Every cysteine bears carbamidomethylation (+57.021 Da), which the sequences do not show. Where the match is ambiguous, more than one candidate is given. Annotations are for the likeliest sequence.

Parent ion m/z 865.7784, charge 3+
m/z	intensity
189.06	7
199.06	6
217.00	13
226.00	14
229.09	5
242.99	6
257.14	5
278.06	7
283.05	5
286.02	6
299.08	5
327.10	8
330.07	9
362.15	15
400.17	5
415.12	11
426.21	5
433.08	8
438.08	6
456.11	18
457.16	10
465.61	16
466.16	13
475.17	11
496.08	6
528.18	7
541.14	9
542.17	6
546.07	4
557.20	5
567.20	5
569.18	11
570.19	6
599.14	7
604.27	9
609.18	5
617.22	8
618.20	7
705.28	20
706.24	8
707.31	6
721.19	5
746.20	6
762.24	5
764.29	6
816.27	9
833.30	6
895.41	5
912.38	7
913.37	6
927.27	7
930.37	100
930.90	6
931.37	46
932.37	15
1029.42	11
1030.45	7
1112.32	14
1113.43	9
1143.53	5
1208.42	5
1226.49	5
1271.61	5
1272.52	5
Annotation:
930.37 y8+
705.28 y6+
465.61 y8++
362.15 y3+
1112.32 b10+
217.00 b2+
475.17 y4+
1029.42 y9+
415.12 b4-H2O+
604.27 y5+
816.27 y7-NH3+
1113.43 b10+ 13C
617.22 b6+
433.08 b4+
706.24 y6+ 13C
599.14 b6-H2O+
528.18 b5-H2O+
912.38 y8-H2O+
927.27 b8+
189.06 a2+
1030.45 y9+ 13C
199.06 b2-H2O+
764.29 b7+
286.02 b3-H2O+
746.20 b7-H2O+
1271.61 y11+
257.14 y2-H2O+
1208.42 b11-NH3+
546.07 b5+
Call: SESELAFYNALVELVPQTEISQK
Match probability: 99%
Alternatives: -
Molecular formula: C116H183N27O40 | Calculated mass: 2594.3116 Da | Precursor mass error: +0.7 ppm | Bond coverage: 14 of 22 | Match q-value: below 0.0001

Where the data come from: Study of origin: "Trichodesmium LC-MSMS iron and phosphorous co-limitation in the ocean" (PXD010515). Taxon: Trichodesmium erythraeum IMS101. Experimental condition: strain: IMS101. Digestion was done with trypsin. Mass spectrometer used: Orbitrap Fusion. Fragment masses are of low resolution, good to about 0.5 m/z.